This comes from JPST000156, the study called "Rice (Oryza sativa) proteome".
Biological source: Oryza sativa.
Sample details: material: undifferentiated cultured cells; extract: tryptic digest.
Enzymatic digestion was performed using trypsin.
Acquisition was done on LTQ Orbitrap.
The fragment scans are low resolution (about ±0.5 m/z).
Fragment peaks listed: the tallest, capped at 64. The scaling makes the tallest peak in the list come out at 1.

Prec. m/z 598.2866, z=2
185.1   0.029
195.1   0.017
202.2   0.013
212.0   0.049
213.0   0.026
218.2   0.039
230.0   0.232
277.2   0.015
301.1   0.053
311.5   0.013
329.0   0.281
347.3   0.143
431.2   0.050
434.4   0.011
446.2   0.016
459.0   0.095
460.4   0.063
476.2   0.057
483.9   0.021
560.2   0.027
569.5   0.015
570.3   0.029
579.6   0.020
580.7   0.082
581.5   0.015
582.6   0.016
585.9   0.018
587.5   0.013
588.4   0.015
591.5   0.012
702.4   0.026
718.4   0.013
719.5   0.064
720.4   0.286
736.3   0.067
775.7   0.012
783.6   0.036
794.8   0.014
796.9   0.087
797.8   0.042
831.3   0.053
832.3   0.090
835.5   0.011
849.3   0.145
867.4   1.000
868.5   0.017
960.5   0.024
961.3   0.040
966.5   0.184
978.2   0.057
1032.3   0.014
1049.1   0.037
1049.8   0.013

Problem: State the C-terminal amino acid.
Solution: K (lysine).

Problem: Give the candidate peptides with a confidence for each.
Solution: DNVFEMLEAK
Reliability: very high

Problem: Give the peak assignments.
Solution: 218.2 (y2); 347.3 (y3); 460.4 (y4); 720.4 (y6); 867.4 (y7); 966.5 (y8); 483.9 (y8²⁺); 230.0 (b2); 329.0 (b3); 476.2 (b4); 736.3 (b6); 849.3 (b7); 978.2 (b8); 702.4 (y6-H2O); 212.0 (b2-H2O); 459.0 (b4-NH3); 831.3 (b7-H2O); 832.3 (b7-NH3); 960.5 (b8-H2O); 961.3 (b8-NH3); 301.1 (a3); 868.5 (y7+i)

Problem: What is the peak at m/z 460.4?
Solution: The identity of the m/z 460.4 peak is y4: the last 4 residues (LEAK), charge 1+.

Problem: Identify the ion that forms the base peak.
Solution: The signal at m/z 867.4 corresponds to y7, namely the last 7 residues (FEMLEAK), charge 1+.